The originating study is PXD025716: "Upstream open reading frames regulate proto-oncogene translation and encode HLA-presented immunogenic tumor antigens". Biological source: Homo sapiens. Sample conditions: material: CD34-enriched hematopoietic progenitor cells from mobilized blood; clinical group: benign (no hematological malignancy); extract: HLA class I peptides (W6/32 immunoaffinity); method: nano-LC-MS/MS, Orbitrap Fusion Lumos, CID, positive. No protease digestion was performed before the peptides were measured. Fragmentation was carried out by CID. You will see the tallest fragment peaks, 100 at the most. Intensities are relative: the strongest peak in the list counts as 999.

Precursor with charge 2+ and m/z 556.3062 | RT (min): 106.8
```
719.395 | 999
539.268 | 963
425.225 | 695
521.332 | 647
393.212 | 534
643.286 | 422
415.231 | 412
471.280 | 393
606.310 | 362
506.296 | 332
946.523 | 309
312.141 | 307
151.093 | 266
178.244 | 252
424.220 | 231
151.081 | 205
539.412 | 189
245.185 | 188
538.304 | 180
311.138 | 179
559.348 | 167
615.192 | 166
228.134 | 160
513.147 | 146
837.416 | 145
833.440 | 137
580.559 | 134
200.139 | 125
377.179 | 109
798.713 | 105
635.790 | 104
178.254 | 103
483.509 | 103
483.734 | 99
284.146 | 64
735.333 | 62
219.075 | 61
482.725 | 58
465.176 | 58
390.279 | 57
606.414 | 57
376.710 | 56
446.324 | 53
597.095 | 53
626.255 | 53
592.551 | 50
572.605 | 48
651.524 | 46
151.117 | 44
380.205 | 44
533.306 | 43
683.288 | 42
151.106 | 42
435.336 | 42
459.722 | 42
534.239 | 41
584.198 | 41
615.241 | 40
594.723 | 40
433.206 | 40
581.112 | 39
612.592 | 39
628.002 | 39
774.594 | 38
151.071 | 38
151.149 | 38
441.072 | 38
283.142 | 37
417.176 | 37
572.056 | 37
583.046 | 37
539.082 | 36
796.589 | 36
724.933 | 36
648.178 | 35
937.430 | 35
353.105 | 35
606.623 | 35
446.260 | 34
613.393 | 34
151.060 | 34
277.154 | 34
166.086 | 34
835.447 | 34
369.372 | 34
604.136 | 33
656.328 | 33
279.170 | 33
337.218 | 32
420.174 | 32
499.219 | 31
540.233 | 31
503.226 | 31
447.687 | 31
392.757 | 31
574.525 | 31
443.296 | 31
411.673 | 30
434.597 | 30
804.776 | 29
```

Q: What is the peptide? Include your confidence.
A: {"LYTDIINIF": "99%"}

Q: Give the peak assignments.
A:
y1: 166.086
b2: 277.154
y2: 279.170
y3: 393.212
y4: 506.296
b5: 606.310
b6: 719.395
b7: 833.440
y7: 835.447
b8: 946.523

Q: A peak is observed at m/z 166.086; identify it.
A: mz=166.086; ion=y1; description=the last residue (F), charge 1+

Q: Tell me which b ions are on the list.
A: b2, b5, b6, b7 and b8.